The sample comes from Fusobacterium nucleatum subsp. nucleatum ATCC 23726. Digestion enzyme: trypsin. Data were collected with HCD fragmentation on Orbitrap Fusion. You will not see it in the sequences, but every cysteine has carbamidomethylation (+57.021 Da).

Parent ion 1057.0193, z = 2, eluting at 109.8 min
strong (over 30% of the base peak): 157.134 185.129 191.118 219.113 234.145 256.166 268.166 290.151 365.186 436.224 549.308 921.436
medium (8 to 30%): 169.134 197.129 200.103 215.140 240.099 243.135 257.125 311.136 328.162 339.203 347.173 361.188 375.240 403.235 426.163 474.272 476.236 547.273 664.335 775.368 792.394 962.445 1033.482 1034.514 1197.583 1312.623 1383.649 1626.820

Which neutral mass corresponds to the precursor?
A neutral mass of 2112.024 Da follows from (m/z − 1.00728) × 2.

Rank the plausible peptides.
ALAFAQQADYLEQDLAMSK
Estimated confidence: 0.99
Close rivals: none found

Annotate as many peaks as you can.
234.145 = y2; 365.186 = y3; 436.224 = y4; 549.308 = y5; 664.335 = y6; 792.394 = y7; 921.436 = y8; 1034.514 = y9; 1197.583 = y10; 1312.623 = y11; 1383.649 = y12; 185.129 = b2; 256.166 = b3; 403.235 = b4; 474.272 = b5; 347.173 = y3-18; 775.368 = y7-17; 157.134 = a2; 375.240 = a4; 191.118 = internal AF-28; 200.103 = internal AQ; 219.113 = internal AF; 257.125 = internal QQ; 290.151 = internal AFA; 328.162 = internal AQQ
Likely co-fragmented peptide: ELVSALEEHFGVTAAAPVAVAAAGGATEAAEEK [z=3] - 243.135 = b2; 476.236 = y4; 547.273 = y5; 962.445 = y10; 1033.482 = y11